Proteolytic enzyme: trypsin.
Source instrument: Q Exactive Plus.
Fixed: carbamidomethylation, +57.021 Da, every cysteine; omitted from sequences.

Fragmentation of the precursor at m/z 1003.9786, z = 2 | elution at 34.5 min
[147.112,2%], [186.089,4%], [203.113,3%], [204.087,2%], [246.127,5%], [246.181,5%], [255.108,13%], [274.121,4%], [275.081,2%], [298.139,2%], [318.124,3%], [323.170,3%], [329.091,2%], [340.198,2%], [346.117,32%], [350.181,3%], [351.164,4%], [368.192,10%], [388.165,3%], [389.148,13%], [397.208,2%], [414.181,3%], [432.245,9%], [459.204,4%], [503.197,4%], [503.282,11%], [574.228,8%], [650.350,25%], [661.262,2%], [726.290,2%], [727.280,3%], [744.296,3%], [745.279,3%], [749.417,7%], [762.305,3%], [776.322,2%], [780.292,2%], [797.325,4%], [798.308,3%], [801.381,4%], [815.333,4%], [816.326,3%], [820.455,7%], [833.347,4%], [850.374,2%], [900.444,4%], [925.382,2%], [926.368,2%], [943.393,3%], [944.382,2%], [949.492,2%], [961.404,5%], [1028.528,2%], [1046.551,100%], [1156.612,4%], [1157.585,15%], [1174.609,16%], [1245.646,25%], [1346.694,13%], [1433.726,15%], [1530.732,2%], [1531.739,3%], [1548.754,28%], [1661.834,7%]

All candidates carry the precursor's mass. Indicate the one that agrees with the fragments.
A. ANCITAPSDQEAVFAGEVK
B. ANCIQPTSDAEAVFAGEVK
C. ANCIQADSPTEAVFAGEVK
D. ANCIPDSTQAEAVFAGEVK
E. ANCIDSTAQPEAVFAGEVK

Answer: E
Matched b and y ions by option: 13 for A, 13 for B, 13 for C, 13 for D and 23 for E.

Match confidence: 99%
Fragment matches:
ion	m/z
y1	147.112
b2	186.089
CI-CO internal	246.127
y2	246.181
CI internal	274.121
NC internal	275.081
PEA internal	298.139
a3	318.124
b3-NH3	329.091
b3	346.117
NCI internal	388.165
CID internal	389.148
PEAV internal	397.208
y4	432.245
b4	459.204
y5	503.282
b5	574.228
y6	650.350
b6	661.262
b7-H2O	744.296
b7-NH3	745.279
y7	749.417
b7	762.305
b8-H2O	815.333
b8-NH3	816.326
y8	820.455
b8	833.347
b9-H2O	943.393
b9-NH3	944.382
y9	949.492
b9	961.404
y10	1046.551
y11-NH3	1157.585
y11	1174.609
y12	1245.646
y13	1346.694
y14	1433.726
y15-H2O	1530.732
y15-NH3	1531.739
y15	1548.754
y16	1661.834